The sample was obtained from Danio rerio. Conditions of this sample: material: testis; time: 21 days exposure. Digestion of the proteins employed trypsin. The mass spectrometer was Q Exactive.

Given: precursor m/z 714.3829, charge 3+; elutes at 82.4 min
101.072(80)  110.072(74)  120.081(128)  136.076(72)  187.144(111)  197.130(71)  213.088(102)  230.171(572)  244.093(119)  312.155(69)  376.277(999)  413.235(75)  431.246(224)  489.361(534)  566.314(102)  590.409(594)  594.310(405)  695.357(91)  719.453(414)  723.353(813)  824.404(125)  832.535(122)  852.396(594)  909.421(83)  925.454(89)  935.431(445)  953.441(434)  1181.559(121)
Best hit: [TMT6plex]-NSYEETLDQLETLK[TMT6plex] (99%)
Modifications: a TMT 6/10/11-plex tag on the N-terminus and a TMT 6/10/11-plex tag on K14; Theoretical neutral mass: 2140.1305 Da; Precursor error: -1.7 ppm; Explained intensity: 92%; Backbone bonds with an ion: 11 of 13; Residues the ladder does not order: N1-S2, L7-D8
Peak annotations: 101.07 = Imm-Q; 136.08 = Imm-Y; 230.17 = cleaved tag; 244.09 = int. DQ; 376.28 = y1; 413.24 = b2-H2O; 431.25 = b2; 489.36 = y2; 566.31 = a3; 590.41 = y3; 594.31 = b3; 695.36 = a4; 719.45 = y4; 723.35 = b4; 824.40 = a5; 832.54 = y5; 852.40 = b5; 925.45 = a6; 935.43 = b6-H2O; 953.44 = b6; 1181.56 = b8